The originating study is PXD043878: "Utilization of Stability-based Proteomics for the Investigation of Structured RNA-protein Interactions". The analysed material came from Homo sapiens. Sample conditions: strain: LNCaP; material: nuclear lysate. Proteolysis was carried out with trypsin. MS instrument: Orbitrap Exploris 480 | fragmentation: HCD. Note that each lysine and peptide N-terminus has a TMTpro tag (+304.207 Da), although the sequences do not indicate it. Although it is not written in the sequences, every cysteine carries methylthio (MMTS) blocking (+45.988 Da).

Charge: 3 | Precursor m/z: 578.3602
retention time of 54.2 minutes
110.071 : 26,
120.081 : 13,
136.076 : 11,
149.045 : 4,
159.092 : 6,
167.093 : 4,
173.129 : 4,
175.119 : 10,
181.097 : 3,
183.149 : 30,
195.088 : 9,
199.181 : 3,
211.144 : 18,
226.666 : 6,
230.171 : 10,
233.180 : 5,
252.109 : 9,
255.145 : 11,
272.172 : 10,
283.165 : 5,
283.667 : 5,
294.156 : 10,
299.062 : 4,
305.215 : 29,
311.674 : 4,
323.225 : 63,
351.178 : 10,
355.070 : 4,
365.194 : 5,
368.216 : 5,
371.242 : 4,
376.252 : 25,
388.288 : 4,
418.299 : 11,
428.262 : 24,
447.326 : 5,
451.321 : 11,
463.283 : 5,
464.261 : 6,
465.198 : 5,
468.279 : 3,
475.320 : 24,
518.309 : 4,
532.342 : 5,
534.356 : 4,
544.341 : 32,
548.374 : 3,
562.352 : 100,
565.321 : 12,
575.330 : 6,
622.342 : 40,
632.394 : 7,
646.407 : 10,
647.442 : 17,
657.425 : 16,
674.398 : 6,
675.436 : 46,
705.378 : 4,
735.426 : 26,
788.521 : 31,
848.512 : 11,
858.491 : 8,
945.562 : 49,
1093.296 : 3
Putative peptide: AVSILPLLGHGVPR [99%]
Molecular formula: C74[13C]7H138N20[15N]2O19; Precursor mass error: -5.6 ppm; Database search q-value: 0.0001; Species: Homo sapiens; Measured neutral mass: 1732.059 Da; Residues whose order the peaks leave open: none
Interpreted peaks:
110.071 : 26 H immonium,
120.081 : 13 unknown,
136.076 : 11 unknown,
149.045 : 4 unknown,
159.092 : 6 unknown,
167.093 : 4 internal GH-CO,
173.129 : 4 unknown,
175.119 : 10 y1,
181.097 : 3 unknown,
183.149 : 30 internal LP-CO,
195.088 : 9 internal GH,
199.181 : 3 unknown,
211.144 : 18 internal LP,
226.666 : 6 unknown,
230.171 : 10 unknown,
233.180 : 5 unknown,
252.109 : 9 internal GHG,
255.145 : 11 y2-NH3,
272.172 : 10 y2,
283.165 : 5 y5++,
283.667 : 5 unknown,
294.156 : 10 internal HGV,
299.062 : 4 unknown,
305.215 : 29 intact tag,
311.674 : 4 y6++,
323.225 : 63 unknown,
351.178 : 10 internal GHGV,
355.070 : 4 unknown,
365.194 : 5 internal LGHG,
368.216 : 5 y7++,
371.242 : 4 y3,
376.252 : 25 b1,
388.288 : 4 unknown,
418.299 : 11 unknown,
428.262 : 24 y4,
447.326 : 5 a2,
451.321 : 11 unknown,
463.283 : 5 unknown,
464.261 : 6 unknown,
465.198 : 5 unknown,
468.279 : 3 unknown,
475.320 : 24 b2,
518.309 : 4 internal PLLGH,
532.342 : 5 unknown,
534.356 : 4 a3,
544.341 : 32 b3-H2O,
548.374 : 3 unknown,
562.352 : 100 b3,
565.321 : 12 y5,
575.330 : 6 internal PLLGHG,
622.342 : 40 y6,
632.394 : 7 unknown,
646.407 : 10 unknown,
647.442 : 17 a4,
657.425 : 16 b4-H2O,
674.398 : 6 unknown,
675.436 : 46 b4,
705.378 : 4 unknown,
735.426 : 26 y7,
788.521 : 31 b5,
848.512 : 11 y8,
858.491 : 8 unknown,
945.562 : 49 y9,
1093.296 : 3 unknown